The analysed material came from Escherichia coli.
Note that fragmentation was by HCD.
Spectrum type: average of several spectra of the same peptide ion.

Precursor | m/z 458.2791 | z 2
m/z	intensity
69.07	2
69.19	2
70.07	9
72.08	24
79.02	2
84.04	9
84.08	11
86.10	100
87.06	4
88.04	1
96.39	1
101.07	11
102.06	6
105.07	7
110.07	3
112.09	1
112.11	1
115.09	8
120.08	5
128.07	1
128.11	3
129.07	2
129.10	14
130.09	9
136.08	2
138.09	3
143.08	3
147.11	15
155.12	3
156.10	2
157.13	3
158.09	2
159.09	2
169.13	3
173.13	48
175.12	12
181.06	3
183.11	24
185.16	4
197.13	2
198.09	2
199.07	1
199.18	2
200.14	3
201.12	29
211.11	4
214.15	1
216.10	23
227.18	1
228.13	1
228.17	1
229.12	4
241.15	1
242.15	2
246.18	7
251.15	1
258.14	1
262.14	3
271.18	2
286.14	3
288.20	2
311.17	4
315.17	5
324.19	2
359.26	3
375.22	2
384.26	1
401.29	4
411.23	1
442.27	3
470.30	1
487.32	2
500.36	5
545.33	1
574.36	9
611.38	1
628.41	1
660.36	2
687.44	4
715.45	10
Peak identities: 72.08 immonium V, 84.04 immonium E-H2O, 84.08 immonium K-NH3, 86.10 immonium L/I, 101.07 immonium Q, 102.06 a1, 129.10 y1-H2O, 130.09 y1-NH3, 147.11 y1, 198.09 internal SQ-H2O, 201.12 a2, 211.11 b2-H2O, 214.15 internal QL-CO, 216.10 internal SQ, 228.17 y2-H2O, 229.12 b2, 242.15 internal QL, 246.18 y2, 324.19 b3-H2O, 359.26 y3, 442.27 internal LSQL, 470.30 y4-NH3, 487.32 y4, 574.36 y5, 687.44 y6
Interpretation: EVLSQLVK - 99%
Theoretical neutral mass: 914.5437 Da; Intensity explained: 57%; Residues the ladder does not order: E1-V2